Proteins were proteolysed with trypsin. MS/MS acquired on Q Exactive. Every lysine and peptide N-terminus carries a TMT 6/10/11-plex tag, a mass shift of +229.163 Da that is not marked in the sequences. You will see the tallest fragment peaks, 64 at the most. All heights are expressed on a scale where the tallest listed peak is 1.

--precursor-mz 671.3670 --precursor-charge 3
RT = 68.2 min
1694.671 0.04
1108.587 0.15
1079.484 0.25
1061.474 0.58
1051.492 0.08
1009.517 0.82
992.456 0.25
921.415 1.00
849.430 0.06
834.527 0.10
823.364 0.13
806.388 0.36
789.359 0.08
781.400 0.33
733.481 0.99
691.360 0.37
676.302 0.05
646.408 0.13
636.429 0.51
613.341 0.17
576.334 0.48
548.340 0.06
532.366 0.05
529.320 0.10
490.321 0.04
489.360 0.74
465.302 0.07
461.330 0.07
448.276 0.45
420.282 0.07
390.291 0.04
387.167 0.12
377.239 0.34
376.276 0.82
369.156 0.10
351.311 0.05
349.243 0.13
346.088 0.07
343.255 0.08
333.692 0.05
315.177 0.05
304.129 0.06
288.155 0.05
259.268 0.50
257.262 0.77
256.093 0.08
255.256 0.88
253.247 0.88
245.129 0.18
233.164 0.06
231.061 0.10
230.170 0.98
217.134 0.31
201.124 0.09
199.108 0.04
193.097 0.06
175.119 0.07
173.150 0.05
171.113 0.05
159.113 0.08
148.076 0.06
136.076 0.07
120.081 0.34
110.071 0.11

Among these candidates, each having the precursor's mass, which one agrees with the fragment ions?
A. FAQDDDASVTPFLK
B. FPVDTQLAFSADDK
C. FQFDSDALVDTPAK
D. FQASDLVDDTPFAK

Result: A, FAQDDDASVTPFLK. The b and y ion matches total 13 for A, 2 for B, 2 for C and 3 for D.

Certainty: 0.99
Peak annotations: y1+ 376.28 | y2+ 489.36 | y3+ 636.43 | y4+ 733.48 | y5+ 834.53 | b1+ 377.24 | b2+ 448.28 | b3+ 576.33 | b4+ 691.36 | b5+ 806.39 | b6+ 921.42 | b7+ 992.46 | b8+ 1079.48 | b5-NH3+ 789.36 | b8-H2O+ 1061.47 | a1+ 349.24 | a2+ 420.28 | a3+ 548.34 | a8+ 1051.49 | int TP-CO 171.11 | int TP 199.11 | int VT 201.12 | int PF-CO 217.13 | int DD 231.06 | int PF 245.13 | int SVT 288.16 | int DDD 346.09 | imm(F) 120.08 | intact tag 230.17